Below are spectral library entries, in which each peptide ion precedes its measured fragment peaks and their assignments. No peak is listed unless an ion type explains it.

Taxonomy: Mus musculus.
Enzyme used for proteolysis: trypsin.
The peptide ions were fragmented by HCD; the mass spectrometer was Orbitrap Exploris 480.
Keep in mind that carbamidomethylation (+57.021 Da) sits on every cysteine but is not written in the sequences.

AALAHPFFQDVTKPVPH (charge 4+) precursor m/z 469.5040
110.071 100 imm(H)
115.086 63 a2
120.081 34 imm(F)
143.081 26 b2
156.077 41 y1
157.133 11 internal AL-CO
169.134 5 internal PV-CO
173.128 11 internal VT-CO
181.109 10 internal AH-CO
185.129 7 internal AL
197.129 5 internal PV
201.123 11 internal VT
209.103 22 internal AH
217.133 19 internal PF-CO
230.150 9 internal TK
235.119 43 y2-H2O
245.128 21 internal PF
253.129 94 y2
322.187 24 internal LAH
325.224 7 internal KPV
391.161 6 internal FQD
393.226 8 internal ALAH
449.251 24 y4
516.937 7 y13^3
577.345 11 y5
584.306 8 y10^2
635.280 15 internal PFFQD
678.392 13 y6
706.370 16 y12^2
777.461 6 y7
892.487 9 y8
1167.616 7 y10
Match confidence: very strong, 99%

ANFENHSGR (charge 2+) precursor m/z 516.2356
110.071 55 imm(H)
112.087 16 imm(R-NH3)
120.080 75 imm(F)
158.093 21 a2
169.061 39 b2-NH3
175.119 64 y1
186.087 92 b2
232.140 24 y2
285.641 16 y5^2
316.129 11 b3-NH3
319.172 58 y3
333.157 13 b3
341.154 17 y6-H2O^2
415.185 12 y7-NH3^2
423.696 53 y7^2
456.230 62 y4
472.207 12 y8-NH3^2
480.717 12 y8^2
507.723 24 prec-NH3^2
553.249 17 y5-NH3
570.274 100 y5
681.307 20 y6-H2O
699.315 94 y6
846.385 84 y7
Match confidence: very strong, 99%